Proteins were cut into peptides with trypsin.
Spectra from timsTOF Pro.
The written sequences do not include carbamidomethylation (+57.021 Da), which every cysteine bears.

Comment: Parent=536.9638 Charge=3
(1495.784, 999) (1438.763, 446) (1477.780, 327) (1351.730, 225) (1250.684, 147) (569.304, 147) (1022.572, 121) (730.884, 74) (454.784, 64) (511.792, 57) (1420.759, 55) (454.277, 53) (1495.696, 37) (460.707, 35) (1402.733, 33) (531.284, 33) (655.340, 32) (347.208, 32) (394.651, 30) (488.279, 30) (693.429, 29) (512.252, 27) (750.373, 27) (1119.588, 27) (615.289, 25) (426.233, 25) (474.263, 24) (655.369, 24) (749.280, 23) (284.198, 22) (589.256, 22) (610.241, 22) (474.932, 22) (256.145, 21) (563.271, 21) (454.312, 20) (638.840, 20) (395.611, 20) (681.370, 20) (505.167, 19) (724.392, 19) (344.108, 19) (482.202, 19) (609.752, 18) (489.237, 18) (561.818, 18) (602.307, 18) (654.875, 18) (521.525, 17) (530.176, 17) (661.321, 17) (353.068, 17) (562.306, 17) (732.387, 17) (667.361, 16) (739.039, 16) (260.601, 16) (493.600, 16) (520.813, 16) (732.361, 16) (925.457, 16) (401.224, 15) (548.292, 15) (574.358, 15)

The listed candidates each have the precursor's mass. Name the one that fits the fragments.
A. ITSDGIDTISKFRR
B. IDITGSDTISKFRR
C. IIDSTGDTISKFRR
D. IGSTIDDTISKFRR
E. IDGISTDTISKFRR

IGSTIDDTISKFRR, choice D. b and y ions matched to peaks: 6 for A, 6 for B, 6 for C, 9 for D and 7 for E.

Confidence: 99%
Fragment annotation:
347.21 y5++
454.28 y7++
511.79 y8++
531.28 p-NH3+++
569.30 y9++
667.36 y11-H2O++
1022.57 y8
1119.59 y9-H2O
1250.68 y10
1351.73 y11
1420.76 y12-H2O
1438.76 y12
1477.78 y13-H2O
1495.78 y13